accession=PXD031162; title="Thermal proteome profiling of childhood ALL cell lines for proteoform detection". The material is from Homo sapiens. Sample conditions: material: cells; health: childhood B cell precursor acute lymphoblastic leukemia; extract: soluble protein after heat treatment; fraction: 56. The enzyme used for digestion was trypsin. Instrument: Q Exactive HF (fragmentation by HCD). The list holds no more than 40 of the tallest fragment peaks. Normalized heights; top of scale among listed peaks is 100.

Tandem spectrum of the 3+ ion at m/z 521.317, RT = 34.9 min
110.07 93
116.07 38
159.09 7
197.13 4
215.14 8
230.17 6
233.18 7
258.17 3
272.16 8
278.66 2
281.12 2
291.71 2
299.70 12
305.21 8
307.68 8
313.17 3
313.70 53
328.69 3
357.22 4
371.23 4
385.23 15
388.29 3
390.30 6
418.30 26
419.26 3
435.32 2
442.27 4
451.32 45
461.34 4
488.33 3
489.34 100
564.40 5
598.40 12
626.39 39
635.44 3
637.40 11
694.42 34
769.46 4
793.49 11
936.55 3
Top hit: [+304.2071]-LAHE[+14.0157]VGWK[+304.2071]
Confidence: 0.90
Formula: C61[13C]14H118N14[15N]4O17 | Calculated monoisotopic mass: 1560.9273 Da | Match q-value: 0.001 | Protein: Large ribosomal subunit protein uL13 (RPL13A, P40429)
Annotated peaks: b2 at 489.34, Imm-H at 110.07, b3^2 at 313.70, y1 at 451.32, b3 at 626.39, y3 at 694.42, b1 at 418.30, b4^2 at 385.23, a3 at 598.40, y4 at 793.49, y2 at 637.40, cleaved tag at 305.21, Imm-W at 159.09, a1 at 390.30, a2 at 461.34, b4 at 769.46, y5 at 936.55, HE[+14.0157] internal at 281.12